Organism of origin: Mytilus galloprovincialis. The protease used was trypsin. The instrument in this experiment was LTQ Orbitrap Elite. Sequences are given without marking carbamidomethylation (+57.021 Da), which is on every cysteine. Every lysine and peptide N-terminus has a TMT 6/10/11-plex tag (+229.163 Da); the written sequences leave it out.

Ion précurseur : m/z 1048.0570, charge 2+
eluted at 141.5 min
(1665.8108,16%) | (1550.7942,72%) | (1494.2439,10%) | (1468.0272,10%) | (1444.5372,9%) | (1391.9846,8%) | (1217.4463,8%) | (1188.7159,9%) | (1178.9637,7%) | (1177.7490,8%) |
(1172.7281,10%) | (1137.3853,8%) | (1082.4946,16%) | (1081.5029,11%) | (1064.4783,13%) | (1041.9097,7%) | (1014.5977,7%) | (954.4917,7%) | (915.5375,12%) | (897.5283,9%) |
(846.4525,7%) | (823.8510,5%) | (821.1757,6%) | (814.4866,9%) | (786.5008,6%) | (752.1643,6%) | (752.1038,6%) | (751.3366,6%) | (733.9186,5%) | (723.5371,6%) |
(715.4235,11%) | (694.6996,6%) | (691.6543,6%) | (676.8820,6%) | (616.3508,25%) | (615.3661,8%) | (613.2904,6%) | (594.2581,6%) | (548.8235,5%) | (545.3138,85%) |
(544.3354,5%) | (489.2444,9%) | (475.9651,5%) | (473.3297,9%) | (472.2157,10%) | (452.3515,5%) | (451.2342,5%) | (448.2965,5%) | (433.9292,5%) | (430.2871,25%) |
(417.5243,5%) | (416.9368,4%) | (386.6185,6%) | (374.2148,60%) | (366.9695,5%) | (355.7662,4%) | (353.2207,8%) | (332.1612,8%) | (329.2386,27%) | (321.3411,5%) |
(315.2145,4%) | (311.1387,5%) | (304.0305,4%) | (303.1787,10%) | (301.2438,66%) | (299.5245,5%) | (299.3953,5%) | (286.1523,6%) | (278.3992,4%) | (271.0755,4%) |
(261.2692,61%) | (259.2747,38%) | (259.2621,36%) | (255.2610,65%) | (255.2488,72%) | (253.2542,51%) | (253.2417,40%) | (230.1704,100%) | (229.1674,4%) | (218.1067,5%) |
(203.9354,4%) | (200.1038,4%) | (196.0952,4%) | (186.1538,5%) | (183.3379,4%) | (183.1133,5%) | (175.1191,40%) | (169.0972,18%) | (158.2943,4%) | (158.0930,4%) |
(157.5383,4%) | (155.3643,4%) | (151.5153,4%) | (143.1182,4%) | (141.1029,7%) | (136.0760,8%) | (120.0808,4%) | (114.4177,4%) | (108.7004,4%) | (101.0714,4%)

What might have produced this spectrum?
VTN[Deamidated]AVVTVPAYFNDAQR
How sure: very high

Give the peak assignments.
175.12 = y1 | 303.18 = y2 | 374.21 = y3 | 489.24 = y4 | 1081.50 = y9 | 1550.79 = y14 | 1665.81 = y15 | 329.24 = b1 | 430.29 = b2 | 545.31 = b3 | 616.35 = b4 | 715.42 = b5 | 814.49 = b6 | 915.54 = b7 | 1014.60 = b8 | 158.09 = y1-NH3 | 286.15 = y2-NH3 | 472.22 = y4-NH3 | 1064.48 = y9-NH3 | 897.53 = b7-H2O | 301.24 = a1 | 332.16 = internal PAY | 101.07 = imm Q | 120.08 = imm F | 136.08 = imm Y | 230.17 = cleaved tag

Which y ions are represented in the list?
y1, y2, y3, y4, y9, y14 and y15.

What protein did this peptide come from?
Endoplasmic reticulum chaperone BIP (MGAL_10B023961, A0A8B6FZ95), residues 159 to 175 (other genes whose proteins hold it: 3).

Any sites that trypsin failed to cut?
The peptide contains none.